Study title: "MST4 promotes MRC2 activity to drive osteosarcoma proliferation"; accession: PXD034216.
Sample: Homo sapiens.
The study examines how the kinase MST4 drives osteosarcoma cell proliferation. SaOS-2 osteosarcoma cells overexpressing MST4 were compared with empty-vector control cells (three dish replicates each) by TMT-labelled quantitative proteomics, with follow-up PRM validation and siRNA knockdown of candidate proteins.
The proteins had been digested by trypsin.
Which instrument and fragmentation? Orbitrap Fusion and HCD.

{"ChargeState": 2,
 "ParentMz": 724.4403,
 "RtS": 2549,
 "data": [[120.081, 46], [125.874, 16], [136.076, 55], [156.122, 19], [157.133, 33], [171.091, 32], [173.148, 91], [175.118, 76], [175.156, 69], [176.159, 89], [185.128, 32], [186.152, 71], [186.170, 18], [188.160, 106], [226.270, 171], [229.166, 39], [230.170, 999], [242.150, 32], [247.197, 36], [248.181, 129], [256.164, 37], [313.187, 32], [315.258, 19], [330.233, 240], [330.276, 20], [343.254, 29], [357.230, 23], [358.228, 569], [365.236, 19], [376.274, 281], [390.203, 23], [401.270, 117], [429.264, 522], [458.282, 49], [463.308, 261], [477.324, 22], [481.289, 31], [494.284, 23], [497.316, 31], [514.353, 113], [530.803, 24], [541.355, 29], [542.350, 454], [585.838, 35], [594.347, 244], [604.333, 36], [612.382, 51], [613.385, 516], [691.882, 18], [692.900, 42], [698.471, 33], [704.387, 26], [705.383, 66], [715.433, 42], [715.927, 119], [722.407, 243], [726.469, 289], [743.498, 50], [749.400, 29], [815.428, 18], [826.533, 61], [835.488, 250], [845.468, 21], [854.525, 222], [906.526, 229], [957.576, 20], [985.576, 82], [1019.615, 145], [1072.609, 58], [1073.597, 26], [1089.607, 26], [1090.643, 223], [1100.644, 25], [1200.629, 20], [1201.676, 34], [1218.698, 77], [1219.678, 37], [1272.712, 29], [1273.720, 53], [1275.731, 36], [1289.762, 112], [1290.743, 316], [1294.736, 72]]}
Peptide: [+229.1629]-QALALQMSK[+229.1629], 0.99
Mods: a TMT 6/10/11-plex tag on the N-terminus and a TMT 6/10/11-plex tag on K9 | Chemical formula: C58[13C]8H116N14[15N]2O17S | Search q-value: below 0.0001
Labelled peaks: 376.274 (y1), 463.308 (y2), 594.347 (y3), 722.407 (y4), 835.488 (y5), 906.526 (y6), 1019.615 (y7), 1090.643 (y8), 358.228 (b1), 429.264 (b2), 542.350 (b3), 613.385 (b4), 726.469 (b5), 854.525 (b6), 985.576 (b7), 1072.609 (b8), 704.387 (y4-H2O), 705.383 (y4-NH3), 330.233 (a1), 401.270 (a2), 514.353 (a3), 698.471 (a5), 826.533 (a6), 957.576 (a7), 715.433 (p-H2O++), 715.927 (p-NH3++), 157.133 (AL-CO internal), 185.128 (AL internal), 242.150 (LQ internal), 256.164 (ALA internal), 313.187 (ALQ internal), 230.170 (tag ion)